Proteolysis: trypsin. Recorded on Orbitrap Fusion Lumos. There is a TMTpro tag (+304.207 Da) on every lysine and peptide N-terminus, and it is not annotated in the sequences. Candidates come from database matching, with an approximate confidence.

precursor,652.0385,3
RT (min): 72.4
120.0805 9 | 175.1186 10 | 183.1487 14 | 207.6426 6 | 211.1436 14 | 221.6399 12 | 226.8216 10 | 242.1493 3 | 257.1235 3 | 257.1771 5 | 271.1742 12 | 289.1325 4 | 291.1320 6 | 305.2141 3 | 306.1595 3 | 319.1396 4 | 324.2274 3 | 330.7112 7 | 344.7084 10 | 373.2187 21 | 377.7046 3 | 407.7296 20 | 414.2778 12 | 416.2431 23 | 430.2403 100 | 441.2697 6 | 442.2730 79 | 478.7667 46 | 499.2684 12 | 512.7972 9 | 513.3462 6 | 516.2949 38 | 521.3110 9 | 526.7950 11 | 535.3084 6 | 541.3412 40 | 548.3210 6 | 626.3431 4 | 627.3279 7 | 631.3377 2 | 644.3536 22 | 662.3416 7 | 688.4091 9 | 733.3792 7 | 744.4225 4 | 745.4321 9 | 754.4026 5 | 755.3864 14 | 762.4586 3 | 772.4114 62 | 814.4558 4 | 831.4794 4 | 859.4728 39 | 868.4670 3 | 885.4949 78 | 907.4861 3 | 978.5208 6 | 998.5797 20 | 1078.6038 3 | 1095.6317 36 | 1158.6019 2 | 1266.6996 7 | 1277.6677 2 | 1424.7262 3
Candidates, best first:
1) HVFGNPLIQQPLMR (0.99)
Modified residues: only the fixed ones | Molecular formula: C83[13C]7H145N23[15N]2O21S | Calculated mass: 1953.0943 Da | Share of listed intensity explained: 84% | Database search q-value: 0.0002 | Neutral mass: 1953.094 Da | Order taken from the database: P11-L12
Fragment annotation: 120.0805 immonium F, 175.1186 y_1, 183.1487 int PL-CO, 211.1436 int PL, 221.6399 b_1++, 242.1493 int IQ, 257.1235 int QQ, 271.1742 b_2++, 289.1325 y_2-NH3, 305.2141 whole tag, 306.1595 y_2, 319.1396 int FGN, 324.2274 int PLI, 344.7084 b_3++, 373.2187 b_4++, 414.2778 a_1, 430.2403 b_5++, 442.2730 b_1, 478.7667 b_6++, 499.2684 y_4-NH3, 513.3462 a_2, 516.2949 y_4, 526.7950 b_7-NH3++, 535.3084 b_7++, 541.3412 b_2, 548.3210 y_9++, 627.3279 y_5-NH3, 644.3536 y_5, 688.4091 b_3, 745.4321 b_4, 755.3864 y_6-NH3, 772.4114 y_6, 831.4794 a_5, 859.4728 b_5, 868.4670 y_7-NH3, 885.4949 y_7, 998.5797 y_8, 1078.6038 y_9-NH3, 1095.6317 y_9, 1266.6996 y_11